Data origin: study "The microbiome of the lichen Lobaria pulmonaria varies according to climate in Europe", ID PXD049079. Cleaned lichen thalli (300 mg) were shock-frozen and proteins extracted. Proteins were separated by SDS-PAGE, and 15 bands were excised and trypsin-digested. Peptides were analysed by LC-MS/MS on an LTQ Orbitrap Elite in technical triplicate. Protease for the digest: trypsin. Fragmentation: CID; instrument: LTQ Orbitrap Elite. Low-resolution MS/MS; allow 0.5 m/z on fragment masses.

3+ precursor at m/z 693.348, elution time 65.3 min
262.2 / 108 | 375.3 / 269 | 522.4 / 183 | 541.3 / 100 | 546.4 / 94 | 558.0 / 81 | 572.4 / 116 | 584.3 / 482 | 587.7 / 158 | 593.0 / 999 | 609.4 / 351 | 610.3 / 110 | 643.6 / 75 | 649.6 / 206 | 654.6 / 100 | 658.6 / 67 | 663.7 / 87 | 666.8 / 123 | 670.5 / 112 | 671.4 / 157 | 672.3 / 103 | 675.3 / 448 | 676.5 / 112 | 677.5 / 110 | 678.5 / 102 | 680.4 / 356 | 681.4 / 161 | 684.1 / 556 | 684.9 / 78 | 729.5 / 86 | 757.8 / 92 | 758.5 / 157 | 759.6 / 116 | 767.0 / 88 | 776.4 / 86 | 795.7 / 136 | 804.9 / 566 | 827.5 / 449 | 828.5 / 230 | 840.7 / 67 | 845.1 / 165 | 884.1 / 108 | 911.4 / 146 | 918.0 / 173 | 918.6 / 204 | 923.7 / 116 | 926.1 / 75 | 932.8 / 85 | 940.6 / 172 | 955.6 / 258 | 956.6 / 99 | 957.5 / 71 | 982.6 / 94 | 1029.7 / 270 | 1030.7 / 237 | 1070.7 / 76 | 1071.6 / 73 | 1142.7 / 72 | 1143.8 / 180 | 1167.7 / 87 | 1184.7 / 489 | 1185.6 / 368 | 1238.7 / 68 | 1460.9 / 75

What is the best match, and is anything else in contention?
1) VVISAPSADAPM[+15.9949]FVMGVNEK | 90%
2) VVISAPSADAPMFVM[+15.9949]GVNEK | 10%

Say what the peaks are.
y5: 546.4
y7: 776.4
y8: 923.7
y9: 1070.7
y10: 1167.7
y10²⁺: 584.3
y11: 1238.7
y15²⁺: 804.9
y17²⁺: 884.1
y18²⁺: 940.6
b7: 654.6
b10: 911.4
b15²⁺: 767.0
b16²⁺: 795.7
b17²⁺: 845.1

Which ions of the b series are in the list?
b7, b10, b15, b16 and b17.

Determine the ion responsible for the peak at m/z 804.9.
The signal at m/z 804.9 is annotated y15²⁺: the last 15 residues (PSADAPMFVMGVNEK), charge 2+.